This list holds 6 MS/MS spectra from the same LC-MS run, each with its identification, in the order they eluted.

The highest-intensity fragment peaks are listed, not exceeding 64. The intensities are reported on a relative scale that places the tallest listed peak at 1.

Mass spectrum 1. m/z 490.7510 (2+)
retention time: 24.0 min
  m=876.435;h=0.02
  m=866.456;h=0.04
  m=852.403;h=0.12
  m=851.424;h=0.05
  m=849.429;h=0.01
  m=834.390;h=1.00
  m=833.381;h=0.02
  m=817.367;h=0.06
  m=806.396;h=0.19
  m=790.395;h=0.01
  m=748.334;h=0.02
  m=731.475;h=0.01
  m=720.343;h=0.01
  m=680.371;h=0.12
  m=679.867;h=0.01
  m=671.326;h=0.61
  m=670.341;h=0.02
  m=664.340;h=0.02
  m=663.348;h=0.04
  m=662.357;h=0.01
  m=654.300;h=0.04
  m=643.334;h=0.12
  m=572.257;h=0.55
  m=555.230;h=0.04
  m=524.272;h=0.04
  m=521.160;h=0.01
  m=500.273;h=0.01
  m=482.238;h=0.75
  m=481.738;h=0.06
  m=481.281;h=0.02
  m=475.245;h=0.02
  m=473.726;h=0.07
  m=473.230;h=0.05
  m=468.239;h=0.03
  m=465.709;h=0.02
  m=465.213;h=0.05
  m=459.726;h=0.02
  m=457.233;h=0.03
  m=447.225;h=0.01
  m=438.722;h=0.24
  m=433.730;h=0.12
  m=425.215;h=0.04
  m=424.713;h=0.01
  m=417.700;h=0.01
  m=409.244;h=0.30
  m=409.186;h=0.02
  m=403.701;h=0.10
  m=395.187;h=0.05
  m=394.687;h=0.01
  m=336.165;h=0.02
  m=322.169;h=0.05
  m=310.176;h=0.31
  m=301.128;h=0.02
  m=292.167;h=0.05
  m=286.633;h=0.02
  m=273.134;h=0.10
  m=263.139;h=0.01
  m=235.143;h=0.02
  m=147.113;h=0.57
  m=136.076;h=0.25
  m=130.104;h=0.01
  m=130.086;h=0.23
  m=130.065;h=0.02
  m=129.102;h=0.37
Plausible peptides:
1. NWRDVYK, secure, 99%
Modified residues: none | Stretches of unproven order: none
Annotated peaks: y1-H2O at 129.10 | y1-NH3 at 130.09 | y1-H2O isotope at 130.10 | immonium Y at 136.08 | y1 at 147.11 | internal VY-CO at 235.14 | internal VY at 263.14 | a2 at 273.13 | b4++ at 286.63 | y2-H2O at 292.17 | b2 at 301.13 | y2 at 310.18 | b5++ at 336.17 | b6-NH3++ at 409.19 | y3 at 409.24 | b6++ at 417.70 | y6-NH3++ at 425.22 | y6++ at 433.73 | b3 at 457.23 | parent-NH3++ at 482.24 | y4 at 524.27 | b4-NH3 at 555.23 | b4 at 572.26 | a5 at 643.33 | b5-NH3 at 654.30 | y5-H2O at 662.36 | y5-NH3 at 663.35 | b5 at 671.33 | y5 at 680.37 | a6 at 806.40 | b6-NH3 at 817.37 | b6 at 834.39 | y6-NH3 at 849.43 | y6 at 866.46

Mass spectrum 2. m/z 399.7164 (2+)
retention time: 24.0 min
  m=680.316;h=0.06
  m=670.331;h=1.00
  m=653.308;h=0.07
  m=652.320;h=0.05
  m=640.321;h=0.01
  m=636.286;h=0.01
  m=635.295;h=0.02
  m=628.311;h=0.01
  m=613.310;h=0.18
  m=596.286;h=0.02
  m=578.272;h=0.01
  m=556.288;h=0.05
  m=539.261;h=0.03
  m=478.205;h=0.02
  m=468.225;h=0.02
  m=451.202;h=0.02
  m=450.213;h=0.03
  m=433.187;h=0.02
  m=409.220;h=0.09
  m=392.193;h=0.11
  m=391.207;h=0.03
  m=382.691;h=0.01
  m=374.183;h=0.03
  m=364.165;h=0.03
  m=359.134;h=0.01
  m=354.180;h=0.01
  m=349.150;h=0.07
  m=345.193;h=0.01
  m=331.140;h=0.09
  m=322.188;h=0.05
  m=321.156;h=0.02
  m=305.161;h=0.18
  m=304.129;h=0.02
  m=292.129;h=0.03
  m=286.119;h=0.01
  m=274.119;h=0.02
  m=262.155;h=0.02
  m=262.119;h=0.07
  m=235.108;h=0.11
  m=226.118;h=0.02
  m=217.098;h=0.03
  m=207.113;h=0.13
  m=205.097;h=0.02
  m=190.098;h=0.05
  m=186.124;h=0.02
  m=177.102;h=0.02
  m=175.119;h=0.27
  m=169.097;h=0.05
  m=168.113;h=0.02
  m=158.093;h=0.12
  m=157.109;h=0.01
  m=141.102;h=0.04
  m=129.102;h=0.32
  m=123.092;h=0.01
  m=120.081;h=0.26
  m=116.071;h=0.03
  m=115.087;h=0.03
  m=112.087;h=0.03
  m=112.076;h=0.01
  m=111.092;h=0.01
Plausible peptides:
1. KGGFSFR, secure, 99%
Modified residues: none | Stretches of unproven order: none
Annotated peaks: immonium R-NH3 at 112.09 | immonium F at 120.08 | y1-H2O at 157.11 | y1-NH3 at 158.09 | b2-H2O at 168.11 | b2-NH3 at 169.10 | y1 at 175.12 | internal GF-CO at 177.10 | b2 at 186.12 | internal GF at 205.10 | internal FS-CO at 207.11 | internal FS-H2O at 217.10 | b3-NH3 at 226.12 | internal FS at 235.11 | internal GGF at 262.12 | internal GFS-H2O at 274.12 | internal GFS at 292.13 | y2-NH3 at 305.16 | y2 at 322.19 | internal GGFS at 349.15 | parent-NH3++ at 391.21 | y3-NH3 at 392.19 | y3 at 409.22 | y4-NH3 at 539.26 | y4 at 556.29 | y5-NH3 at 596.29 | y5 at 613.31 | y6-H2O at 652.32 | y6-NH3 at 653.31 | y6 at 670.33

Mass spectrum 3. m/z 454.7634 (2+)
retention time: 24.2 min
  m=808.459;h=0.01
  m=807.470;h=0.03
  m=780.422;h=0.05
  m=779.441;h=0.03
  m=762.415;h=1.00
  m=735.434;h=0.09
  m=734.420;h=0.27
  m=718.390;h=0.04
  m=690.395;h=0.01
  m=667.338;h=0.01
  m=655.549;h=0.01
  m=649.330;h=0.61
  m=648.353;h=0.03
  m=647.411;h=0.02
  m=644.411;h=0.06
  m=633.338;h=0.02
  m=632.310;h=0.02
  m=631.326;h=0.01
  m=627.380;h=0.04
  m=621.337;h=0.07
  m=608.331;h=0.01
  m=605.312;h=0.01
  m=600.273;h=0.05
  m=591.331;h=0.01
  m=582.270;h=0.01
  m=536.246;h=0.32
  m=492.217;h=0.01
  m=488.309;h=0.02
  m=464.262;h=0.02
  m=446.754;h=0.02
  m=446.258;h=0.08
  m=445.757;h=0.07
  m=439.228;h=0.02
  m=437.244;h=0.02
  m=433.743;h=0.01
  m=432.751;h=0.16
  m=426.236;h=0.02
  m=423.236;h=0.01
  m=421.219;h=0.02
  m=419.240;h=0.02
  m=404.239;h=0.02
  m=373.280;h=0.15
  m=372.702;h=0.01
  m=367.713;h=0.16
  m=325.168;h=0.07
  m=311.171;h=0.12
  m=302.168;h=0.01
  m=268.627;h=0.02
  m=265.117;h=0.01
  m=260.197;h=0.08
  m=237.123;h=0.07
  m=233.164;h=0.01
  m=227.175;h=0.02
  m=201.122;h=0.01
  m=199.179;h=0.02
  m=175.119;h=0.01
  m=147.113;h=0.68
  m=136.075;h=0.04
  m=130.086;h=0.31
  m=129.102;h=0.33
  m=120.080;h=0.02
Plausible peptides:
1. TYRDLIK, secure, 99%
Modified residues: none | Stretches of unproven order: none
Annotated peaks: y1-H2O at 129.10 | y1-NH3 at 130.09 | immonium Y at 136.08 | y1 at 147.11 | internal LI-CO at 199.18 | internal LI at 227.18 | a2 at 237.12 | y2 at 260.20 | b2 at 265.12 | b4++ at 268.63 | b5++ at 325.17 | b6-H2O++ at 372.70 | y3 at 373.28 | y6++ at 404.24 | b3 at 421.22 | parent-H2O++ at 445.76 | y4 at 488.31 | b4 at 536.25 | a5 at 621.34 | y5-NH3 at 627.38 | b5-H2O at 631.33 | b5-NH3 at 632.31 | y5 at 644.41 | b5 at 649.33 | a6 at 734.42 | b6 at 762.42 | y6 at 807.47

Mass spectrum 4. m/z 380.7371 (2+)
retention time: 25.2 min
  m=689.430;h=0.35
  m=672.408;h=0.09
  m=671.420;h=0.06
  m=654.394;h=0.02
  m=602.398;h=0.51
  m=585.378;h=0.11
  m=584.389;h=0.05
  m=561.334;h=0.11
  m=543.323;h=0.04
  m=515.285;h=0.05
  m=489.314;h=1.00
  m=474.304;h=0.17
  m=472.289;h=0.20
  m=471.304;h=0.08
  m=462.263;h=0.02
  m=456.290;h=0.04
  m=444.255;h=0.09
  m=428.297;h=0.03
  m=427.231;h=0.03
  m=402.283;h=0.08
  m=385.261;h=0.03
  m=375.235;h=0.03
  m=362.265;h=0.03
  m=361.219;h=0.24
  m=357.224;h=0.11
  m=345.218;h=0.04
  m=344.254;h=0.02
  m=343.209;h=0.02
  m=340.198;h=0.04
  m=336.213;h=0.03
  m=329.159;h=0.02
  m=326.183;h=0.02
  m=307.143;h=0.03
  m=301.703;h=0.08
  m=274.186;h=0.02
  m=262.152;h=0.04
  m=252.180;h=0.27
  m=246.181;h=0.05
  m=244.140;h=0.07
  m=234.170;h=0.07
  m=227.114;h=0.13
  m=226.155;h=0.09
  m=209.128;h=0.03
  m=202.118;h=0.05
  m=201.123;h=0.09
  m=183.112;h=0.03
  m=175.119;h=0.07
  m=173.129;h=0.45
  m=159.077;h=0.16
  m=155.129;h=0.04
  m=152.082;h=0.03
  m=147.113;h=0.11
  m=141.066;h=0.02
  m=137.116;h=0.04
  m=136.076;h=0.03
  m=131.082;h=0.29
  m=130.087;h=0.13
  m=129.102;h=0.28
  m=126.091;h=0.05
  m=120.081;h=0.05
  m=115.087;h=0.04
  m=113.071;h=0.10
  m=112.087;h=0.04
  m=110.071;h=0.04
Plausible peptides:
1. ASLSRVK, secure, 99%
Modified residues: none | Stretches of unproven order: none
Annotated peaks: immonium R-NH3 at 112.09 | y1-H2O at 129.10 | y1-NH3 at 130.09 | a2 at 131.08 | b2-H2O at 141.07 | y1 at 147.11 | b2 at 159.08 | internal SL-CO at 173.13 | internal SL-H2O at 183.11 | internal SL at 201.12 | internal SR at 244.14 | y2 at 246.18 | y5++ at 301.70 | y6-H2O++ at 336.21 | internal SRV at 343.21 | y6++ at 345.22 | internal LSR at 357.22 | y3 at 402.28 | internal SLSR at 444.26 | internal LSRV at 456.29 | y4-H2O at 471.30 | y4-NH3 at 472.29 | y4 at 489.31 | y5-H2O at 584.39 | y5-NH3 at 585.38 | y5 at 602.40 | y6-H2O at 671.42 | y6-NH3 at 672.41 | y6 at 689.43

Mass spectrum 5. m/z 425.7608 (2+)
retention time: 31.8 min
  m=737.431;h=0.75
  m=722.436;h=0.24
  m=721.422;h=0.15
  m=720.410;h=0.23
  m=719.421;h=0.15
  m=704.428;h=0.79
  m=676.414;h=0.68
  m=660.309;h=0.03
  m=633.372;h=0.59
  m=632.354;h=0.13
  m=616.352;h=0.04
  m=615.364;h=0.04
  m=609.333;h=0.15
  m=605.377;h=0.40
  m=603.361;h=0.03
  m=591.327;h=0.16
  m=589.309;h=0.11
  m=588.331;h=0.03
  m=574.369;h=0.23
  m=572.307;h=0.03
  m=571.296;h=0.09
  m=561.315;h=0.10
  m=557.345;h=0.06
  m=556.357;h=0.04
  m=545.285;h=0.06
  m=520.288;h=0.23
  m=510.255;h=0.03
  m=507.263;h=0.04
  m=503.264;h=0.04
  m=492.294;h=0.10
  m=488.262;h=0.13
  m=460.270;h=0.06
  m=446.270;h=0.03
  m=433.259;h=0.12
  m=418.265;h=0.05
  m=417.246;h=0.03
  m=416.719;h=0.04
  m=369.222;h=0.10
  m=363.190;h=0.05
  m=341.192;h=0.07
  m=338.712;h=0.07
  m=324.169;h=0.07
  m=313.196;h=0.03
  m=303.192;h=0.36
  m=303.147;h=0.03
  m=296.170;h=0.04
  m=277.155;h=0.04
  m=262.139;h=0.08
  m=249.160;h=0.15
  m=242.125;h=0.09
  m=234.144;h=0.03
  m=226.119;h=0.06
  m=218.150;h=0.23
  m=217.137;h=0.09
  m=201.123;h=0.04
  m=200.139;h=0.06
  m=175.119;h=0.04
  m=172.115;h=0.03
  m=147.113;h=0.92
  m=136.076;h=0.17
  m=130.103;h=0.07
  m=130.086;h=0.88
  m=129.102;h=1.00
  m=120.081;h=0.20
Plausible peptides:
1. IYRSLAK, secure, 99%
Modified residues: none | Stretches of unproven order: none
Annotated peaks: y1-H2O at 129.10 | y1-NH3 at 130.09 | immonium Y at 136.08 | y1 at 147.11 | y2-H2O at 200.14 | y2-NH3 at 201.12 | y2 at 218.15 | a2 at 249.16 | b2 at 277.16 | y6++ at 369.22 | parent-NH3++ at 417.25 | y4 at 418.27 | b3 at 433.26 | a4 at 492.29 | b4-NH3 at 503.26 | b4 at 520.29 | y5-H2O at 556.36 | y5-NH3 at 557.35 | y5 at 574.37 | a5 at 605.38 | b5-H2O at 615.36 | b5-NH3 at 616.35 | b5 at 633.37 | y6-H2O at 719.42 | y6-NH3 at 720.41 | y6 at 737.43

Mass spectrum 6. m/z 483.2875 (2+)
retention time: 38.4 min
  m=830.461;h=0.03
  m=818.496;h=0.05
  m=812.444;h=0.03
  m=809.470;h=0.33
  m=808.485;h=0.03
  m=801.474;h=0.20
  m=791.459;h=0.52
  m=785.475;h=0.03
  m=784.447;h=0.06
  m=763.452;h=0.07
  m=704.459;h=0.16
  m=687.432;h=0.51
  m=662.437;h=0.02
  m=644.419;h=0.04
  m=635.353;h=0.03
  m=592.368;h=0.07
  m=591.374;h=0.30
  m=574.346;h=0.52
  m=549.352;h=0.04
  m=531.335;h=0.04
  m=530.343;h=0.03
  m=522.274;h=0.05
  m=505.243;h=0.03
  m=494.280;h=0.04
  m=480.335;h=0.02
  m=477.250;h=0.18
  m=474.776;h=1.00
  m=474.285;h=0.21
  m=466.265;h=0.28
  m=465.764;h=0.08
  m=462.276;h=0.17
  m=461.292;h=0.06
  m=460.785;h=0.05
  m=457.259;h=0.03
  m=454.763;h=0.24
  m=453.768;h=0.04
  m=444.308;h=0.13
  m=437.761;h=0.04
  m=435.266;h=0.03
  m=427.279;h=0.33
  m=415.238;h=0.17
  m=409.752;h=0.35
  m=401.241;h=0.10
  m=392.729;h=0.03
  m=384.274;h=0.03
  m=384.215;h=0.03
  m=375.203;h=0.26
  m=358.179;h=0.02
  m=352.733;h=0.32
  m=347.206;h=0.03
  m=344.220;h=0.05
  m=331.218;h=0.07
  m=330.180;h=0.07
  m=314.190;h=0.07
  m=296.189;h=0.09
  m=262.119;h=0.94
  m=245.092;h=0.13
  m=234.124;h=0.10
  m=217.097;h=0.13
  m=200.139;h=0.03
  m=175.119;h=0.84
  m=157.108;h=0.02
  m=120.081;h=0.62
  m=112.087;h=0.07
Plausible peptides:
1. FNLFLRR, secure, 99%
Modified residues: none | Stretches of unproven order: none
Annotated peaks: immonium R-NH3 at 112.09 | immonium F at 120.08 | y1-H2O at 157.11 | y1 at 175.12 | a2 at 234.12 | b2-NH3 at 245.09 | b2 at 262.12 | y4++ at 296.19 | y2-NH3 at 314.19 | y2 at 331.22 | y5-NH3++ at 344.22 | a3 at 347.21 | y5++ at 352.73 | b3-NH3 at 358.18 | b3 at 375.20 | y6-NH3++ at 401.24 | y6++ at 409.75 | y3-NH3 at 427.28 | y3 at 444.31 | parent-H2O++ at 474.29 | parent-NH3++ at 474.78 | a4 at 494.28 | b4-NH3 at 505.24 | b4 at 522.27 | internal LFLR at 530.34 | y4-NH3 at 574.35 | y4 at 591.37 | b5 at 635.35 | y5-NH3 at 687.43 | y5 at 704.46 | b6 at 791.46 | y6-NH3 at 801.47 | y6 at 818.50

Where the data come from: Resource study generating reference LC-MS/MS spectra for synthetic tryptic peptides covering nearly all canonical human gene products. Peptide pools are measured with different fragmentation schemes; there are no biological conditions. Recorded for this sample: run type: standard. Spectra were acquired by HCD fragmentation. Source: synthetic peptides.